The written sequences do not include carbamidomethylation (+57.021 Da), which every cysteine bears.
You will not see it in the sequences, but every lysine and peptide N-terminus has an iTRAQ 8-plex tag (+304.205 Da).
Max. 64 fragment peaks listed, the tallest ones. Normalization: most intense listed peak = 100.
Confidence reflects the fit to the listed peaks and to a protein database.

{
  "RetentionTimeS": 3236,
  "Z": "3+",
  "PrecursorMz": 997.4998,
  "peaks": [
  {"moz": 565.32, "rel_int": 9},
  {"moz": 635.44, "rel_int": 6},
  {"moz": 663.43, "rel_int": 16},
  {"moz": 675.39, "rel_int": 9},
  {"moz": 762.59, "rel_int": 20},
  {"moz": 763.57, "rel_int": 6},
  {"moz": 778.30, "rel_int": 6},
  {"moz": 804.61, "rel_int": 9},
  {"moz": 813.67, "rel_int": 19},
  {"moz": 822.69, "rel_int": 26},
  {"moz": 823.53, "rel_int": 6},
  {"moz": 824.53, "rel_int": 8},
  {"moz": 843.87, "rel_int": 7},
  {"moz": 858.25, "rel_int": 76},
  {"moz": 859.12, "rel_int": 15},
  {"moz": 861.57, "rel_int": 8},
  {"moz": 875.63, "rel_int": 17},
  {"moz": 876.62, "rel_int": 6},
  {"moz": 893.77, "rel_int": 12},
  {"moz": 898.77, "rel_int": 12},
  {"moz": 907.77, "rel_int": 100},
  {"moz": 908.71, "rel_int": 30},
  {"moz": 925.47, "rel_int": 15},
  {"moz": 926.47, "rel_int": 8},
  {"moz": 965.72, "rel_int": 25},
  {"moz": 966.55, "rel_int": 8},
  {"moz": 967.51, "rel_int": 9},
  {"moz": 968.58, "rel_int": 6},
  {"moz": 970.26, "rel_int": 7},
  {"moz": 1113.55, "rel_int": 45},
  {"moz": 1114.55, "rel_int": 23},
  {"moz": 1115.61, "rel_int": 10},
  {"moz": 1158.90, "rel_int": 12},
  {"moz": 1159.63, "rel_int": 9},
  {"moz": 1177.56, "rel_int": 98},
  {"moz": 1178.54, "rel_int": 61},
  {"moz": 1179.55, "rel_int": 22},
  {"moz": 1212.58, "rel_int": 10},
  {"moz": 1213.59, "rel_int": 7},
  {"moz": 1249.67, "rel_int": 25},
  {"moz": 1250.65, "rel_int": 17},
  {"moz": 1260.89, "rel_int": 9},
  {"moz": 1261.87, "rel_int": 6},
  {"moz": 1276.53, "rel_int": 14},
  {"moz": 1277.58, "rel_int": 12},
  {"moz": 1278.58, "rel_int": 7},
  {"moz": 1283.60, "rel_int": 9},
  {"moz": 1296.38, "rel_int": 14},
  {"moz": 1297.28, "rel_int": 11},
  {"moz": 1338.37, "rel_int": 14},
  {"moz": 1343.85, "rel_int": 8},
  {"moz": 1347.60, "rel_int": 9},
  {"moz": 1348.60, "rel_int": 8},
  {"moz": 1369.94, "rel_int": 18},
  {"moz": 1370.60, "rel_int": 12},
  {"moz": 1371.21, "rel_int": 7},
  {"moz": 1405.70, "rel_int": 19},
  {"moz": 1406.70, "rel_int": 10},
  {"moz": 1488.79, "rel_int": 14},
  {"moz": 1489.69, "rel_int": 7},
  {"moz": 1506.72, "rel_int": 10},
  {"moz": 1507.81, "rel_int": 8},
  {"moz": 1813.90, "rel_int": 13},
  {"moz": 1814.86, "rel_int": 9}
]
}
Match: TTGVVLDSGDGVTHAVPIYEGFAM[+15.9949]PH
Conf.: 80%
Other candidates: TTGVVLDSGDGVTHAVPIYEGFAMP[+15.9949]H (confidence 10%); TTGVVLDSGDGVTHAVPIYEGFAMPH[+15.9949] (confidence 5%)
Same sequence; the site is what is uncertain.
Peak assignments, assuming the first: 907.77 (b16²⁺); 1177.56 (y10); 858.25 (b15²⁺); 1178.54 (y10 isotope); 822.69 (b14²⁺); 1249.67 (b10); 762.59 (b5); 1405.70 (b12); 813.67 (b14-H2O²⁺); 1369.94 (b24²⁺); 875.63 (b6); 1250.65 (b10 isotope); 663.43 (b4); 1296.38 (b23²⁺); 1488.79 (b13-H2O); 1276.53 (y11); 1813.90 (b16); 1277.58 (y11 isotope); 1158.90 (b20²⁺); 898.77 (b16-H2O²⁺); 1406.70 (b12 isotope); 1506.72 (b13); 1814.86 (b16 isotope); 675.39 (y6); 1347.60 (y12); 967.51 (y8); 1260.89 (b22²⁺); 1159.63 (y10-H2O); 1507.81 (b13 isotope); 1348.60 (y12 isotope); 1489.69 (b13-H2O isotope); 968.58 (y8 isotope); 635.44 (a4); 763.57 (b5 isotope); 876.62 (b6 isotope)

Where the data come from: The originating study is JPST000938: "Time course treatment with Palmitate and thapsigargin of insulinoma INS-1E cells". Sample organism: Rattus rattus. Proteins were digested with trypsin. Acquisition: CID on LTQ Orbitrap Velos. MS2 resolution: low (0.5 m/z tolerance).